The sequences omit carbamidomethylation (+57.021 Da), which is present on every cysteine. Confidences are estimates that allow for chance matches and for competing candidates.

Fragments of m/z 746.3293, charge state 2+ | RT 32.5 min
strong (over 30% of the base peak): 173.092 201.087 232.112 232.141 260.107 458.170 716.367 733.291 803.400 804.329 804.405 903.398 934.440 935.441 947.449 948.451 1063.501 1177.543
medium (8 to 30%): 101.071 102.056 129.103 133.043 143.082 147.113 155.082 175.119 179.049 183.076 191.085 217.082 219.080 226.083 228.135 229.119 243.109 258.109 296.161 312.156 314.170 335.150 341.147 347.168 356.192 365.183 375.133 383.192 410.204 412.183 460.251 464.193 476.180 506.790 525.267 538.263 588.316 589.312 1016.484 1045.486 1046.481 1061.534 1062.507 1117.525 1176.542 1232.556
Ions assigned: y1 +R = 175.119 | y2 +C = 335.150 | y3 +E = 464.193 | y6 +PGD = 733.291 | y7 +A = 804.329 | y8 +V = 903.398 | y9 +I = 1016.484 | y10 +T = 1117.525 | y11 +D = 1232.556 | b2 +CV = 260.107 | b3 +D = 375.133 | b4 +T = 476.180 | b4-H2O = 458.170 | a1 = 133.043 | a2 = 232.112 | int APGD = 341.147 | imm. E = 102.056
Hits:
- CVDTIVAPGDECR (confidence 0.90)
Molecular formula: C59H98N18O23S2
Calculated monoisotopic mass: 1490.6494 Da
Explained intensity: 32%
Backbone bonds with an ion: 9 of 12
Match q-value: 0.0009
Measured neutral mass: 1490.644 Da

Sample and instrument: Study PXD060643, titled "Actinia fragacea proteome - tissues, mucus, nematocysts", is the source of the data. The sample derives from Actinia fragacea. The sample: extract: SDT buffer protein extract, trypsin digest. Peptides were generated by digestion with trypsin. Instrument and fragmentation method: Q Exactive HF, HCD.